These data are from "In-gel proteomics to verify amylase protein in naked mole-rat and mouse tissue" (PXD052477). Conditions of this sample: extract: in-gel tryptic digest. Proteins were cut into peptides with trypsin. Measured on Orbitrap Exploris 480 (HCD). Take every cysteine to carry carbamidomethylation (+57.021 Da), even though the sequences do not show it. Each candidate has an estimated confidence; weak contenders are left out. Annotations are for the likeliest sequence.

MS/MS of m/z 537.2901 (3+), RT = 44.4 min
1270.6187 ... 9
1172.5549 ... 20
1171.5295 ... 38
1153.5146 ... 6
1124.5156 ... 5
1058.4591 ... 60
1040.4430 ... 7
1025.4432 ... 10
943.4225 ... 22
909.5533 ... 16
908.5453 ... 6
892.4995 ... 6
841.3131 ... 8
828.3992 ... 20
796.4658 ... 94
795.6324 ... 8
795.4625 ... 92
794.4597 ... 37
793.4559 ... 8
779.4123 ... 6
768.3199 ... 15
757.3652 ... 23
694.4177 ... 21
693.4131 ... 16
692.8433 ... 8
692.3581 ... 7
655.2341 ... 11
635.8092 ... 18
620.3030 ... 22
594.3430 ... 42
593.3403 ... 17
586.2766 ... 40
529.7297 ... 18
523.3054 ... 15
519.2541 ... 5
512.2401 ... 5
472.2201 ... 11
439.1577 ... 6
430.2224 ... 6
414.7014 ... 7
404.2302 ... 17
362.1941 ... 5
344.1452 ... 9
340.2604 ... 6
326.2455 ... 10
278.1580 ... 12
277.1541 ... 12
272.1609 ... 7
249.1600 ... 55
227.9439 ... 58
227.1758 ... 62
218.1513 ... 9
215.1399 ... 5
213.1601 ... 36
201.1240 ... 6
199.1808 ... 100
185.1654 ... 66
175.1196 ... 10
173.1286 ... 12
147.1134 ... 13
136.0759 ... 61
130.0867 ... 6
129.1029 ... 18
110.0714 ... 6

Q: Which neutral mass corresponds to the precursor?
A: 1608.848 Da [(m/z − 1.00728) × 3].

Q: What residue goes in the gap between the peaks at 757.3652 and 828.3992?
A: With a residue mass of 71.0371, alanine (A) matches the gap of 71.0340.

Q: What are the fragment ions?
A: 199.1808 (a2) | 227.1758 (b2) | 1058.4591 (y9) | 586.2766 (y10^2) | 1171.5295 (y10) | 757.3652 (y6) | 943.4225 (y8) | 620.3030 (y5) | 828.3992 (y7) | 529.7297 (y9^2) | 129.1029 (y1-18) | 635.8092 (y11^2) | 404.2302 (y3) | 147.1134 (y1) | 472.2201 (y8^2) | 326.2455 (LLV internal) | 344.1452 (IDD internal) | 218.1513 (y2) | 1270.6187 (y11) | 1040.4430 (y9-18) | 414.7014 (y7^2) | 692.3581 (y12^2) | 439.1577 (DDAH internal) | 130.0867 (y1-17) | 201.1240 (y2-17) | 340.2604 (b3) | 1153.5146 (y10-18) | 110.0714 (imm. H) | 519.2541 (y4)

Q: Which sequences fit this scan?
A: ILLVIDDAHTDWAK (99%)

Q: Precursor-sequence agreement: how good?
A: The calculated m/z comes out at 537.2910, for an error of -1.7 ppm.

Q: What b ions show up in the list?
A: b2 and b3.